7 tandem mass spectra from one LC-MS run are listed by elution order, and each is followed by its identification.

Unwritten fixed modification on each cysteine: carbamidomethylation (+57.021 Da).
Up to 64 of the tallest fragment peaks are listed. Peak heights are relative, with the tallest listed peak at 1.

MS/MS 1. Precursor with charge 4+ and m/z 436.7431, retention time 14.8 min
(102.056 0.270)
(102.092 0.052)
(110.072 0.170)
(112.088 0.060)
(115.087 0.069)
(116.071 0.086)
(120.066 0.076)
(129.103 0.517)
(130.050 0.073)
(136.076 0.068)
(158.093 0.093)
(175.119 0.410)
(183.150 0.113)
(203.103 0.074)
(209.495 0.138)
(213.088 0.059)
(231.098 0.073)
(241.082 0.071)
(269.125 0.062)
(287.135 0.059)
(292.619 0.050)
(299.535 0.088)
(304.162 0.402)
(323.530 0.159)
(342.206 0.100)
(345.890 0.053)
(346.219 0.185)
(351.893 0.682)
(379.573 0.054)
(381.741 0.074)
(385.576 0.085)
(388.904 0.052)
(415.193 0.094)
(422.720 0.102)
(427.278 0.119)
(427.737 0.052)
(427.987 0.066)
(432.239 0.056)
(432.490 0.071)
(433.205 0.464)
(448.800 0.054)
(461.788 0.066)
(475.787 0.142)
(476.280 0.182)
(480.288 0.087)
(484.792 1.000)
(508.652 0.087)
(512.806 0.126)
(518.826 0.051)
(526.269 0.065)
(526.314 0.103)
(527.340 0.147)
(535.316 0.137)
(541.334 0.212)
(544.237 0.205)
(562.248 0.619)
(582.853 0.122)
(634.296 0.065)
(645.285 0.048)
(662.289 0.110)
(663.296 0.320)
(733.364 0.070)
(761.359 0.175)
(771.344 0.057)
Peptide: KRRGVKAGDLTEEER
Certainty: 0.99
Calculated mass: 1742.9387 Da | Residues the ladder does not order: K1-G8
Annotated peaks: [(102.056, "imm(E)"), (112.088, "imm(R-NH3)"), (158.093, "y1-NH3"), (175.119, "y1"), (203.103, "TE-CO internal"), (213.088, "TE-H2O internal"), (231.098, "TE internal"), (287.135, "y2-NH3"), (304.162, "y2"), (323.530, "b9+++"), (415.193, "y3-H2O"), (427.278, "b8++"), (432.239, "parent-H2O++++"), (432.490, "parent-NH3++++"), (433.205, "y3"), (475.787, "b9-H2O++"), (476.280, "b9-NH3++"), (484.792, "b9++"), (541.334, "b10++"), (544.237, "y4-H2O"), (562.248, "y4"), (582.853, "b11-H2O++"), (645.285, "y5-H2O"), (663.296, "y5")]

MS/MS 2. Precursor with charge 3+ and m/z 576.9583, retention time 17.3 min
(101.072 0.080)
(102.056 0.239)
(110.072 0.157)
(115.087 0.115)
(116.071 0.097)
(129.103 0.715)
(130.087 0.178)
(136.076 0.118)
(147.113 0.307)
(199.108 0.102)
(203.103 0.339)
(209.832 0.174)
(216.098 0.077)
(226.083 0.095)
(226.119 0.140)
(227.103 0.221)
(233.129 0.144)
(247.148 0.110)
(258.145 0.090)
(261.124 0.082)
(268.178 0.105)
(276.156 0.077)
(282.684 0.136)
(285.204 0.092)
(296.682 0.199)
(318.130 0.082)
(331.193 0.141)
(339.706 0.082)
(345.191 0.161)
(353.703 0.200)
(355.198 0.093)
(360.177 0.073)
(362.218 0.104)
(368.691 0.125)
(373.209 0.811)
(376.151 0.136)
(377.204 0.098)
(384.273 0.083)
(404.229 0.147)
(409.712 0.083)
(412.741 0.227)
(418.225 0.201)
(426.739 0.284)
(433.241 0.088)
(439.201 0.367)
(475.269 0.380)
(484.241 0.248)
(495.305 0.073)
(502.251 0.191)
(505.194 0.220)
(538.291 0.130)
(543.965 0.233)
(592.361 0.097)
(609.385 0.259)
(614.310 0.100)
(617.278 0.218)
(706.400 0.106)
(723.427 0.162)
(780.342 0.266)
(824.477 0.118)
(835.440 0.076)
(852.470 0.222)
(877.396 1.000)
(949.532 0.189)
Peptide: KRVPQNEPYDEPEK
Certainty: 0.99
Calculated mass: 1727.8479 Da | Residues the ladder does not order: K1-R2, P4-Q5
Annotated peaks: [(101.072, "imm(Q)"), (102.056, "imm(E)"), (129.103, "y1-H2O"), (130.087, "y1-NH3"), (136.076, "imm(Y)"), (147.113, "y1"), (199.108, "EP-CO internal"), (226.119, "PQ internal"), (227.103, "EP internal"), (233.129, "PY-CO internal"), (258.145, "y2-H2O"), (261.124, "PY internal"), (268.178, "b2-NH3"), (276.156, "y2"), (285.204, "b2"), (296.682, "b5-NH3++"), (353.703, "b6-NH3++"), (355.198, "y3-H2O"), (362.218, "b6++"), (373.209, "y3"), (376.151, "PYD internal"), (384.273, "b3"), (418.225, "b7-NH3++"), (426.739, "b7++"), (439.201, "y7++"), (475.269, "b8++"), (484.241, "y4-H2O"), (502.251, "y4"), (505.194, "EPYD internal"), (592.361, "b5-NH3"), (609.385, "b5"), (614.310, "b10++"), (617.278, "y5"), (706.400, "b6-NH3"), (723.427, "b6"), (780.342, "y6"), (824.477, "a7"), (835.440, "b7-NH3"), (852.470, "b7"), (877.396, "y7")]

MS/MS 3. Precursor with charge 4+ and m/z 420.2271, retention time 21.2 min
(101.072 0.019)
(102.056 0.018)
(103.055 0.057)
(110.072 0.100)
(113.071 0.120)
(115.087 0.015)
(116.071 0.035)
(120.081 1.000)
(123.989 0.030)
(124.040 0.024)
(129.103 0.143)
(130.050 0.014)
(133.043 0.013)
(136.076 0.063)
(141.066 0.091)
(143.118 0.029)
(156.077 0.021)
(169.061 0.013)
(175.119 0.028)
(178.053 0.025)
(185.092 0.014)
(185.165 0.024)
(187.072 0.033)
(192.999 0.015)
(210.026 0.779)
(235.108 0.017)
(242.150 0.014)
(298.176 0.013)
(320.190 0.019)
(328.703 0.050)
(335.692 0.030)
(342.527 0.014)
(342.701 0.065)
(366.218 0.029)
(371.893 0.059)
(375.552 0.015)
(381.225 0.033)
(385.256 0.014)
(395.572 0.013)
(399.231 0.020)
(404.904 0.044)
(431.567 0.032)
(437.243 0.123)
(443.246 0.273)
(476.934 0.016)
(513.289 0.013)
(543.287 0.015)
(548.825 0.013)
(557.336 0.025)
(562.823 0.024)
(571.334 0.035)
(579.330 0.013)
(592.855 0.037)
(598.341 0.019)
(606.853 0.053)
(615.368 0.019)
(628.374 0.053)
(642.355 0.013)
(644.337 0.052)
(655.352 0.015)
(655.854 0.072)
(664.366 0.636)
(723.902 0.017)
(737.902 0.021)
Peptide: KRVYHTRTVADFNA
Certainty: 0.90
Calculated mass: 1676.8747 Da | Residues the ladder does not order: K1-H5, T6-V9, N13-A14
Annotated peaks: [(110.072, "imm(H)"), (120.081, "imm(F)"), (136.076, "imm(Y)"), (187.072, "y2-NH3"), (342.701, "b5++"), (381.225, "b9+++"), (404.904, "b10+++"), (443.246, "b11+++"), (513.289, "b8-NH3++"), (562.823, "b9-NH3++"), (571.334, "b9++"), (598.341, "b10-NH3++"), (606.853, "b10++"), (655.854, "b11-NH3++"), (664.366, "b11++"), (737.902, "b12++")]

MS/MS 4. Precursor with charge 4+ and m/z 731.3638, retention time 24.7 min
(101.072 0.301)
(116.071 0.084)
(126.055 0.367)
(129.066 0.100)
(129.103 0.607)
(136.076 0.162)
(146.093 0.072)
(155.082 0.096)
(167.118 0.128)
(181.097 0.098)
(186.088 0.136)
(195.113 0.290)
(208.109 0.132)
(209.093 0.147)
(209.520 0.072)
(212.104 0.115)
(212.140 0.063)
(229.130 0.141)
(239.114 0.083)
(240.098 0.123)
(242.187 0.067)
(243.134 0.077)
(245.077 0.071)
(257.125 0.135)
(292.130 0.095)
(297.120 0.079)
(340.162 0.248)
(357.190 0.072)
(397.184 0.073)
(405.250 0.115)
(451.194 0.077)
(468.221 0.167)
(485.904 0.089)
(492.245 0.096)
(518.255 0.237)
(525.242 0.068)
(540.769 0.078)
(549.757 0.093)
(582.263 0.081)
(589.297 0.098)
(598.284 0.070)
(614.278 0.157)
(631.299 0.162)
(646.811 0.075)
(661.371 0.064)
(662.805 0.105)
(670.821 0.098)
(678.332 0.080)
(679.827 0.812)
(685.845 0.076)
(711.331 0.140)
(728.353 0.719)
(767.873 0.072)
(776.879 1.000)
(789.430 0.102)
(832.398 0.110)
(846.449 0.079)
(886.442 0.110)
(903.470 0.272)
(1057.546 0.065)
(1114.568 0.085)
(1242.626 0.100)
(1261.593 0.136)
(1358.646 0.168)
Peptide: KLYQQQGGPGGQQPPPPGGEKDSSKDEL
Certainty: 0.99
Calculated mass: 2921.4155 Da | Residues the ladder does not order: K1-L2, P9-G10, P17-K21, S23-L28
Annotated peaks: [(101.072, "imm(Q)"), (136.076, "imm(Y)"), (155.082, "GP internal"), (167.118, "PP-CO internal"), (186.088, "QG internal"), (195.113, "PP internal"), (212.104, "GGP internal"), (229.130, "QQ-CO internal"), (242.187, "b2"), (243.134, "y2-H2O"), (245.077, "DE internal"), (257.125, "QQ internal"), (292.130, "YQ internal"), (340.162, "QGGP internal"), (397.184, "y7++"), (405.250, "b3"), (468.221, "PGGQQ internal"), (485.904, "y14+++"), (518.255, "y15+++"), (631.299, "y12++"), (661.371, "b5"), (670.821, "y13-H2O++"), (678.332, "y6"), (679.827, "y13++"), (685.845, "b13++"), (728.353, "y14++"), (767.873, "y15-H2O++"), (776.879, "y15++"), (789.430, "b6"), (832.398, "y16-NH3++"), (846.449, "b7"), (886.442, "b8-NH3"), (903.470, "b8"), (1057.546, "b10"), (1114.568, "b11"), (1242.626, "b12"), (1261.593, "y12"), (1358.646, "y13")]

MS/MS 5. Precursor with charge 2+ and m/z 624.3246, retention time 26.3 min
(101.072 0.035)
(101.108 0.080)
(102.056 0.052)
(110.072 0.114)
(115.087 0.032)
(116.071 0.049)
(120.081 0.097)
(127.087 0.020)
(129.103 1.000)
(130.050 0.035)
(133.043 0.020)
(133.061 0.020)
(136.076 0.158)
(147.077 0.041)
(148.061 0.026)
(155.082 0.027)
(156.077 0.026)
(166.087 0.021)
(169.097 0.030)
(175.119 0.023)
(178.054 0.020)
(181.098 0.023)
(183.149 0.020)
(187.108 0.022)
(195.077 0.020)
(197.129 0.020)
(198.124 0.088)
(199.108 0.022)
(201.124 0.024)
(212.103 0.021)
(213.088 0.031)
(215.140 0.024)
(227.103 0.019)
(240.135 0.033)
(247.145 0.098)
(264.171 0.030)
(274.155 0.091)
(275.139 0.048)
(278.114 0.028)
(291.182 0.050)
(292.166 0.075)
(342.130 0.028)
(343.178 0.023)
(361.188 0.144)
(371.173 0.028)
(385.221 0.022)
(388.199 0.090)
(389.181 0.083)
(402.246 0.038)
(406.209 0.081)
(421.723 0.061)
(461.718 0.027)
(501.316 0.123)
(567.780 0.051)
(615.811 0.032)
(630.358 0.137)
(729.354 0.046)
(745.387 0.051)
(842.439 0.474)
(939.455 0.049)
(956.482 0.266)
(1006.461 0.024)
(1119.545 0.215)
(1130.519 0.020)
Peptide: KYNPDEVRNL
Certainty: 0.99
Calculated mass: 1246.6306 Da | Residues the ladder does not order: R8-L10
Annotated peaks: [(101.108, "a1"), (102.056, "imm(E)"), (136.076, "imm(Y)"), (212.103, "NP internal"), (213.088, "PD internal"), (264.171, "a2"), (274.155, "b2-H2O"), (275.139, "b2-NH3"), (278.114, "YN internal"), (292.166, "b2"), (342.130, "PDE internal"), (385.221, "y3-NH3"), (388.199, "b3-H2O"), (389.181, "b3-NH3"), (402.246, "y3"), (406.209, "b3"), (421.723, "y7++"), (501.316, "y4"), (615.811, "parent-NH3++"), (630.358, "y5"), (745.387, "y6"), (842.439, "y7"), (939.455, "y8-NH3"), (956.482, "y8"), (1119.545, "y9")]

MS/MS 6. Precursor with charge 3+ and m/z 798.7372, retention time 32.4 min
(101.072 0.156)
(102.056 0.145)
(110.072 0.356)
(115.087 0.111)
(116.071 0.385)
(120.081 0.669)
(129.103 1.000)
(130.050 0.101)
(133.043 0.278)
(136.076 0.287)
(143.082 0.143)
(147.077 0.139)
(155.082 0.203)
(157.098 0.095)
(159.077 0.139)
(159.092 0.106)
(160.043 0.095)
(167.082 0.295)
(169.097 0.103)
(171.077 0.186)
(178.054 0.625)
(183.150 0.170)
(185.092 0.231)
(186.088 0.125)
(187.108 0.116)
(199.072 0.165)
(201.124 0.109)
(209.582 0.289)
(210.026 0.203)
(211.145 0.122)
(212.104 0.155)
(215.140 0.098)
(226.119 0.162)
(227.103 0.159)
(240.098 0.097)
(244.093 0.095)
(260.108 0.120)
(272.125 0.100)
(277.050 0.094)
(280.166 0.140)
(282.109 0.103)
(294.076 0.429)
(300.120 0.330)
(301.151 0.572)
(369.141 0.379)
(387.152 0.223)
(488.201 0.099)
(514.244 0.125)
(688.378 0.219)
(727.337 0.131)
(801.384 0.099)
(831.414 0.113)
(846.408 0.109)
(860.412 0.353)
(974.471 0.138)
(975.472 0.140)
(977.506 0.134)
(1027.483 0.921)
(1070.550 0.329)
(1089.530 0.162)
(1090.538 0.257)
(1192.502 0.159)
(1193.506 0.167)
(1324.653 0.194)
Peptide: KSQTGASEAPLPSIPEDRASAPGGA
Certainty: 0.90
Calculated mass: 2393.1823 Da | Residues the ladder does not order: K1-A9, P10-L11, P12-I14, P15-E16, D17-A21, P22-G23, G24-A25
Annotated peaks: [(101.072, "imm(Q)"), (102.056, "imm(E)"), (147.077, "y2"), (186.088, "y3-H2O"), (212.104, "PGG internal"), (226.119, "APG internal"), (301.151, "y4"), (514.244, "y11++"), (801.384, "y9"), (846.408, "b17-NH3++"), (860.412, "b9"), (1027.483, "y11"), (1070.550, "b11"), (1324.653, "y14")]

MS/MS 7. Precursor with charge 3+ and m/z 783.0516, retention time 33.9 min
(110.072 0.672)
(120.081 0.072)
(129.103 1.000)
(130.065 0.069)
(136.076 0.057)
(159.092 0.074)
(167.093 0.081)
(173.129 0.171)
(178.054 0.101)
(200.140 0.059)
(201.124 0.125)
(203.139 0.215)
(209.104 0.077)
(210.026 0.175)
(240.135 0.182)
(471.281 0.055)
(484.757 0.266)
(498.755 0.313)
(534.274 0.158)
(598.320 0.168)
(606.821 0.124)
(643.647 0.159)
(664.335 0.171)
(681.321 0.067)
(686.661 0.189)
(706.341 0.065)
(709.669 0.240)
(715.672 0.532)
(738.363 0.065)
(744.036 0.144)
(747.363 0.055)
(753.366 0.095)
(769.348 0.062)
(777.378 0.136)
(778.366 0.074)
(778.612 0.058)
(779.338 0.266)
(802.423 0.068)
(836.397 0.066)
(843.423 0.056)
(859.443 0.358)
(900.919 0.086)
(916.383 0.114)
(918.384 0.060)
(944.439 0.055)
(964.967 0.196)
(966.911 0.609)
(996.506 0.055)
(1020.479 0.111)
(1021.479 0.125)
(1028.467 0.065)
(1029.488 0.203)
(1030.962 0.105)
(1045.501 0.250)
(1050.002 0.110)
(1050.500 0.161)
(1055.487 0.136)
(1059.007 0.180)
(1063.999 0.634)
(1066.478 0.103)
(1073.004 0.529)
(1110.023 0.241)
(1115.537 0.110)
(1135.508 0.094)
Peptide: KENQIRSLQDDMARQDESIA
Certainty: 0.90
Calculated mass: 2346.1234 Da | Residues the ladder does not order: N3-D10, M12-R14, Q15-D16, I19-A20
Annotated peaks: [(203.139, "y2"), (240.135, "b2-H2O"), (606.821, "b10++"), (664.335, "b11++"), (777.378, "parent-NH3+++"), (843.423, "b14++"), (964.967, "b16++"), (1020.479, "y9"), (1021.479, "y9 13C"), (1029.488, "b17++"), (1045.501, "y18++"), (1063.999, "b18-H2O++"), (1073.004, "b18++"), (1110.023, "y19++"), (1135.508, "y10")]

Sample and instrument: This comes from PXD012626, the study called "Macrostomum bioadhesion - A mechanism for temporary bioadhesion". Sample organism: Macrostomum lignano. Recorded for this sample: strain: DV1; material: tail tissue; extract: deglycosylated. enzyme=Lys-N. Instrument used: Q Exactive. Fragmentation used: HCD.